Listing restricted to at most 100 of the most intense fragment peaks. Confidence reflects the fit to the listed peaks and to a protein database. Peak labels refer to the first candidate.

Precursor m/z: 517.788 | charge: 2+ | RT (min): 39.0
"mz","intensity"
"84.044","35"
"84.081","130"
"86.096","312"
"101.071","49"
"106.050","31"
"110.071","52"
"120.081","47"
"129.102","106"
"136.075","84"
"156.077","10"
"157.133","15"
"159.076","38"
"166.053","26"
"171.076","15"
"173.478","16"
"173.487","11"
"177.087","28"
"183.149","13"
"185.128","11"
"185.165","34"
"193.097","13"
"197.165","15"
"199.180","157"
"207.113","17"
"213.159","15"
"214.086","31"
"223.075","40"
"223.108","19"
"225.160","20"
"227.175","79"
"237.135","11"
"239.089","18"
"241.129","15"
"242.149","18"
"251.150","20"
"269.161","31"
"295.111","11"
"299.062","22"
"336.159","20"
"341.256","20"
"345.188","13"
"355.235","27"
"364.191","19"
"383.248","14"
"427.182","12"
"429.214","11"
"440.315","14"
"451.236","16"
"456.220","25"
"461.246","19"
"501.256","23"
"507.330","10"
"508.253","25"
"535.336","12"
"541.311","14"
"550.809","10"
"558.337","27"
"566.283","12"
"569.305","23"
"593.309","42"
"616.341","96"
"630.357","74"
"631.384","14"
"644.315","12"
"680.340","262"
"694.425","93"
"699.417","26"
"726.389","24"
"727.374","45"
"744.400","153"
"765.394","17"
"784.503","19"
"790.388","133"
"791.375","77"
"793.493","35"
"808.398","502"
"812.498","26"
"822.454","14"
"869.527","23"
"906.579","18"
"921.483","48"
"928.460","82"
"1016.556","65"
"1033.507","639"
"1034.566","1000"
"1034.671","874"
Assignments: y(1) +M[+15.9949] 166.05 | y(2) +G 223.08 | y(3) +I 336.16 | y(5) +TR 593.31 | y(6) +S 680.34 | y(7) +Q 808.40 | y(8) +L 921.48 | y(8)(2+) 461.25 | b(2) +LL 227.18 | b(3) +Q 355.24 | b(6) +STR 699.42 | b(7) +I 812.50 | b(8) +G 869.53 | y(2)-CH4SO 159.08 | y(6)-CH4SO 616.34 | y(7)-CH4SO 744.40 | y(7)-H2O 790.39 | y(7)-NH3 791.38 | a(2) 199.18 | a(7) 784.50 | p 1034.57 | internal STR 345.19 | imm(Q-NH3) 84.04 | imm(L/I) 86.10 | imm(Q) 101.07
Top hit: LLQSTRIGM[+15.9949], confident
Modified residues: oxidation on M9 | Elemental formula: C43H79N13O14S | Calculated monoisotopic mass: 1033.5590 Da | Share of listed intensity explained: 50% | Backbone bonds with an ion: 7 of 8 | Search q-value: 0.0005 | Organism: Homo sapiens | Precursor neutral mass: 1033.561 Da

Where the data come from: Source species: Homo sapiens. Experimental condition: run type: fraction series; strain: SK-N-MC expressing HLA-A*02:01; material: cells; health: Ewing sarcoma; treatment: untreated; extract: HLA class I peptides (bb7.2 immunoprecipitation); fraction: 8. Note that the peptides were measured with no protease digestion. Spectra were acquired on Orbitrap Fusion.